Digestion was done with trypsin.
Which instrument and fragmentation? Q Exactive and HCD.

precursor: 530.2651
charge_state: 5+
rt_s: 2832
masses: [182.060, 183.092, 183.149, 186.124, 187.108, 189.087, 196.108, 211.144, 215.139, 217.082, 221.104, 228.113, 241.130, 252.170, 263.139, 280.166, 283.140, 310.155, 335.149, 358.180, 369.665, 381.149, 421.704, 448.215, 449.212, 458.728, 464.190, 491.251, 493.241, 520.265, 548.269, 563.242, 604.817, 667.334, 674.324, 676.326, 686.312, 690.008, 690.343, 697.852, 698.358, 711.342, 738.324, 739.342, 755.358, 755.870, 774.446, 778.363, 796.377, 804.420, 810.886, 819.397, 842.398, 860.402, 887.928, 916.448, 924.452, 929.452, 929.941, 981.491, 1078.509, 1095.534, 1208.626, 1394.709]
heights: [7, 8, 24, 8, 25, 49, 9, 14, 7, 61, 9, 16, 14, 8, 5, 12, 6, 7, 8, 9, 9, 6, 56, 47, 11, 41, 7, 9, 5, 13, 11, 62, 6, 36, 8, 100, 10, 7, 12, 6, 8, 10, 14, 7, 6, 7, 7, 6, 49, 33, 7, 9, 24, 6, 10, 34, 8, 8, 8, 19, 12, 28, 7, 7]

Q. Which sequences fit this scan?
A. SVSELPIM[+15.9949]HQDWLNGKEFK[+57.0215]C[+57.0215]R
Certainty: probable, 85%

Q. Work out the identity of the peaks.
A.
b2+	187.108
y2+	335.149
int. PIM[+15.9949]	358.180
int. HQD	381.149
y7++	491.251
y3+	520.265
y8++	548.269
y9++	604.817
y4+	667.334
y10++	697.852
y10++ 13C	698.358
y16+++	711.342
int. PIM[+15.9949]HQD	738.324
y5-H2O+	778.363
y5+	796.377
y12-NH3++	810.886
y12++	819.397
y13++	887.928
y7+	981.491
y8-NH3+	1078.509
y8+	1095.534
y9+	1208.626
y10+	1394.709

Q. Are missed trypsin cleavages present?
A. 1 in total, after K16.

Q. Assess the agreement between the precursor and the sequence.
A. Theoretical m/z 530.2609; mass error +7.9 ppm.

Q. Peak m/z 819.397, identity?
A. m/z 819.397 is due to y12++, that is, the last 12 residues (QDWLNGKEFKCR), charge 2+.